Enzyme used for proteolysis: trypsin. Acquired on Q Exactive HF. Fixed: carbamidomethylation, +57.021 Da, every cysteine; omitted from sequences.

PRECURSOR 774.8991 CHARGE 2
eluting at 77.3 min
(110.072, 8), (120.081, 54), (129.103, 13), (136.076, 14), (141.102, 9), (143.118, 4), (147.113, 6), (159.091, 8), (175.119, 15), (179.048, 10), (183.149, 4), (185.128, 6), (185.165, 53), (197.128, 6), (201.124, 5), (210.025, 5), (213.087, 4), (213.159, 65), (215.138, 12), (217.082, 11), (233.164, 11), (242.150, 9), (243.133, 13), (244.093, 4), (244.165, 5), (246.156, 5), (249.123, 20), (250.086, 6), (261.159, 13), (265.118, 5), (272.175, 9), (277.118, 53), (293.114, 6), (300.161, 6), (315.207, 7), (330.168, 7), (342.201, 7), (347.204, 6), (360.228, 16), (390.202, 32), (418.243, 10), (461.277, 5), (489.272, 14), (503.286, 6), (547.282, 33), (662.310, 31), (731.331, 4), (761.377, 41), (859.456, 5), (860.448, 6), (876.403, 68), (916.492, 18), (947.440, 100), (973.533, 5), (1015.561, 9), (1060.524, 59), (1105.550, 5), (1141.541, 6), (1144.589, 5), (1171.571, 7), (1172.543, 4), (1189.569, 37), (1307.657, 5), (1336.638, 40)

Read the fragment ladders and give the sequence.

Taking the precursor at m/z 774.8991 with its charge of 2+, we get a neutral mass of 1547.784 Da.

y ions: C-terminus first, starting mass water plus a proton (19.018):
y1 175.119: +156.101 = R
y2 246.156: +71.037 = A
y3 347.204: +101.048 = T
y4 418.243: +71.039 = A
y5 547.282: +129.039 = E
y6 662.310: +115.028 = D
y7 761.377: +99.067 = V
y8 876.403: +115.026 = D
y9 947.440: +71.037 = A
y10 1060.524: +113.084 = L/I
y11 1189.569: +129.045 = E
y12 1336.638: +147.069 = F
From the last y ion to the whole peptide (MH+): 212.15 = a gap that may be L/I + V (this step gives no order)

Stepping through the b ions from the N-terminus, beginning from a proton (1.007):
b2 213.159: +212.152 = a gap that may be L/I + V (this step gives no order)
b3 360.228: +147.069 = F
b4 489.272: +129.044 = E

Reading, N- to C-terminus: (212.152 Da)FELADVDEATAR (unresolved stretches are given as masses). Mass does not tell L from I, so L stands for either.

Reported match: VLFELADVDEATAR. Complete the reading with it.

- VL: calculated 212.152, observed 212.152
Peptide mass: 1547.783 Da (calculated).

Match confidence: confident, 99%
Assignments: 947.440 (y9), 876.403 (y8), 213.159 (b2), 1060.524 (y10), 120.081 (imm F), 185.165 (a2), 277.118 (int(FE)), 761.377 (y7), 1336.638 (y12), 1189.569 (y11), 547.282 (y5), 390.202 (int(LFE)), 662.310 (y6), 249.123 (int(FE-CO)), 360.228 (b3), 175.119 (y1), 489.272 (b4), 243.133 (int(EL)), 261.159 (int(LF)), 215.138 (int(EL-CO)), 233.164 (int(LF-CO)), 418.243 (y4), 503.286 (int(LFEL)), 185.128 (int(LA)), 347.204 (y3), 246.156 (y2), 461.277 (a4), 1172.543 (y11-NH3)